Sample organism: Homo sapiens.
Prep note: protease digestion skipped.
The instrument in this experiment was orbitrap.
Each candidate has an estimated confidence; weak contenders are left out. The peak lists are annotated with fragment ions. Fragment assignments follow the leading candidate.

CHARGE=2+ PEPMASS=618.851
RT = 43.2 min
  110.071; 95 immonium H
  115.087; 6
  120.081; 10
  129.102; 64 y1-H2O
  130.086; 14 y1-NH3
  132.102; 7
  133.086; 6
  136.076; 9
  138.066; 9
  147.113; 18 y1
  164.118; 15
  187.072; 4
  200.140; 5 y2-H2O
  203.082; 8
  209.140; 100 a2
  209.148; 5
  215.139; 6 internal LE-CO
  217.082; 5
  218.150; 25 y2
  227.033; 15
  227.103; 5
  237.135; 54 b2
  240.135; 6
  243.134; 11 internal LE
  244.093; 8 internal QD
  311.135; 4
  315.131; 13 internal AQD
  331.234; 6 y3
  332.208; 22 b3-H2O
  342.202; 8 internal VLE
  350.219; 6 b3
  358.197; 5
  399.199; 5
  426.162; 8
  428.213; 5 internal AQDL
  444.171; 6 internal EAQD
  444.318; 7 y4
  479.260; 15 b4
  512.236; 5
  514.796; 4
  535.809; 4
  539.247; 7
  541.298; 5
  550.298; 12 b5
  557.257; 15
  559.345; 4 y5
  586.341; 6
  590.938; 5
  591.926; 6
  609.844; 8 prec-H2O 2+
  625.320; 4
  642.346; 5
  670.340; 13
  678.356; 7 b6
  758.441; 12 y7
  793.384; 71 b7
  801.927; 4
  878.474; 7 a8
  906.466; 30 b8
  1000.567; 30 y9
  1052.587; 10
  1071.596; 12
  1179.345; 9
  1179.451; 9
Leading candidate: HVLEAQDLIAK
How sure: confident
Other contenders: n/a
PTMs: none; Molecular formula: C55H93N15O17; Intensity explained: 73%; Backbone bonds with an ion: 9 of 10; Protein: Extended synaptotagmin-1 (ESYT1, Q9BSJ8); Location: 652-662; Neutral mass: 1235.687 Da; Order not fixed by the main ion series: H1-V2